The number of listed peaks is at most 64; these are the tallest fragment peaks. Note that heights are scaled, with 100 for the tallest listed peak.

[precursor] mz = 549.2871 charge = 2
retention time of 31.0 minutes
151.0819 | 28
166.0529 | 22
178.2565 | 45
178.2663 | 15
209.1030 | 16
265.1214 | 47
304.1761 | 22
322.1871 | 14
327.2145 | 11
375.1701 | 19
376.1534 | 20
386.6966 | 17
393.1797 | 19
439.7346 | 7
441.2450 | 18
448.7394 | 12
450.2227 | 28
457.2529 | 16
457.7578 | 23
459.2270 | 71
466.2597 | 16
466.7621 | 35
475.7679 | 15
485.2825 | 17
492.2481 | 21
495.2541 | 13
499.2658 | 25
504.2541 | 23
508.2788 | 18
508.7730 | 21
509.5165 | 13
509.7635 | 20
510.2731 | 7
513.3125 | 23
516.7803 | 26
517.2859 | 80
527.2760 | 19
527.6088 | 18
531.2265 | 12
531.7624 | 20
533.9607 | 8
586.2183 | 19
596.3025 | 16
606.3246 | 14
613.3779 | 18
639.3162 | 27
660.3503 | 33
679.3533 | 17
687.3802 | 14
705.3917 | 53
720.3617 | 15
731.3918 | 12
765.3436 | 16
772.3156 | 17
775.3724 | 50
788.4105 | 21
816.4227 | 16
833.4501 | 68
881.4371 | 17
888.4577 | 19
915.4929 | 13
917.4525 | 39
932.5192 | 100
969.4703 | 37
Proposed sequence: KSKDFVQVM[+15.9949]
ID confidence: confident, 99%
Elemental formula: C48H80N12O15S; Mass error: +0.9 ppm; Share of listed intensity explained: 41%; Taxon: Homo sapiens; Neutral mass: 1096.560 Da; Residues whose order the peaks leave open: S2-D4
Peaks accounted for:
ion	m/z
y1	166.05
y2	265.12
y3-18	375.17
y3-17	376.15
y3	393.18
b4-18	441.25
b8-18^2	457.76
b8^2	466.76
y4	492.25
p-64^2	517.29
b5	606.32
y5	639.32
b6-18	687.38
b6	705.39
b7-17	816.42
b7	833.45
b8-17	915.49
b8	932.52
y8	969.47

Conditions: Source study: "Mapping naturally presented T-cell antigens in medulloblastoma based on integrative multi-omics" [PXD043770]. The analysed material came from Homo sapiens. Conditions of this sample: material: brain tumor tissue; clinical group: medulloblastoma; extract: HLA class I immunoprecipitation (W6/32). Digestion enzyme: none used. The measurements used Orbitrap Fusion Lumos as the mass spectrometer and CID for fragmentation.